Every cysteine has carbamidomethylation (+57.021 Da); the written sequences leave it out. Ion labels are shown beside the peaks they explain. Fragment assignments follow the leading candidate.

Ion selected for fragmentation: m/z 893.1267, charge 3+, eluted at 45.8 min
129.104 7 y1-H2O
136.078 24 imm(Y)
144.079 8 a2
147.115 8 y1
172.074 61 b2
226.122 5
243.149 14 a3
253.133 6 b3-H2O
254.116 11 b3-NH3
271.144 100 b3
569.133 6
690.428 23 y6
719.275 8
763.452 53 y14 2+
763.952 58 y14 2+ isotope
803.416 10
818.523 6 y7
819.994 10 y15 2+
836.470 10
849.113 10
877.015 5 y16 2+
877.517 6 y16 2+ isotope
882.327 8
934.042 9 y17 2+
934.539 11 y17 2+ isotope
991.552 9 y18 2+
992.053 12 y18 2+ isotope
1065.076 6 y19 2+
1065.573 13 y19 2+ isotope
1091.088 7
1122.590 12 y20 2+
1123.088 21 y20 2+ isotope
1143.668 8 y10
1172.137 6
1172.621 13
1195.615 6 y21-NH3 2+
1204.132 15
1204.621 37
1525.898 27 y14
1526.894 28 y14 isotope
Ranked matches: {"NGVYDM(ox)DNNIPATITSHKPGYLIK": "confident"}
Modifications: oxidation on M6
Chemical formula: C118H185N31O38S
Precursor error: +13.6 ppm
Order not shown by the fragments: N1-G2, P11-I14, T15-H17, P19-I23

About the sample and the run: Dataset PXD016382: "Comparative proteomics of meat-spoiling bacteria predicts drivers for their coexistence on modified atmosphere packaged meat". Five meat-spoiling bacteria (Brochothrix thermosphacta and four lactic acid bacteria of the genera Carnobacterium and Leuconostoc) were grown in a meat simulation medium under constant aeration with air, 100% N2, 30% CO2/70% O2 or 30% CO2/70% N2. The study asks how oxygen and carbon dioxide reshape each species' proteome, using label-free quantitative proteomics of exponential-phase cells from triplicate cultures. Recorded for this sample: material: bacterial cells; medium: meat simulation medium; time: exponential growth phase. The digesting enzyme was trypsin. The peptide ions were fragmented by HCD; the mass spectrometer was Q Exactive HF-X.